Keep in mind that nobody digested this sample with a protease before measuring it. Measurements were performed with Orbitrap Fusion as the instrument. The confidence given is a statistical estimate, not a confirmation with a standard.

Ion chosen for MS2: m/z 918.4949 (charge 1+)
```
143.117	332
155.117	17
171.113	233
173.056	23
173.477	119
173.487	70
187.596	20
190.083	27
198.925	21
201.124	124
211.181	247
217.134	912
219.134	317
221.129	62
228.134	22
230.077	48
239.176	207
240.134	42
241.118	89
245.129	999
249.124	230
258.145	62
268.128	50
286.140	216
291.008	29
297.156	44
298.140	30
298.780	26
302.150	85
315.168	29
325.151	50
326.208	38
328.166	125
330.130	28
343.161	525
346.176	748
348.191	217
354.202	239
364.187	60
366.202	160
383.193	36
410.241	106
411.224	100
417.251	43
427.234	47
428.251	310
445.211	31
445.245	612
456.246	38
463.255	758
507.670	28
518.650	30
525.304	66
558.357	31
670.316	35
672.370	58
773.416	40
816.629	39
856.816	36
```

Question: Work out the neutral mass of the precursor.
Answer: It is 917.488 Da, since (m/z − 1.00728) × 1 gives that value.

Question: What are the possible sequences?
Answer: GLDGIPFTV [98%]

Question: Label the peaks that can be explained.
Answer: 143.117 = a(2), 171.113 = b(2), 201.124 = y(2)-H2O, 219.134 = y(2), 258.145 = a(3), 286.140 = b(3), 315.168 = a(4), 325.151 = b(4)-H2O, 328.166 = internal PFT-H2O, 343.161 = b(4), 346.176 = internal PFT, 348.191 = y(3)-H2O, 366.202 = y(3), 383.193 = internal DGIP, 428.251 = a(5), 445.245 = y(4)-H2O, 456.246 = b(5), 463.255 = y(4)

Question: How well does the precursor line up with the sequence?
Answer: m/z calculated: 918.4931. Resulting error: +1.9 ppm.

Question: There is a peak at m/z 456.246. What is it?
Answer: At m/z 456.246: b(5), corresponding to the first 5 residues (GLDGI), charge 1+.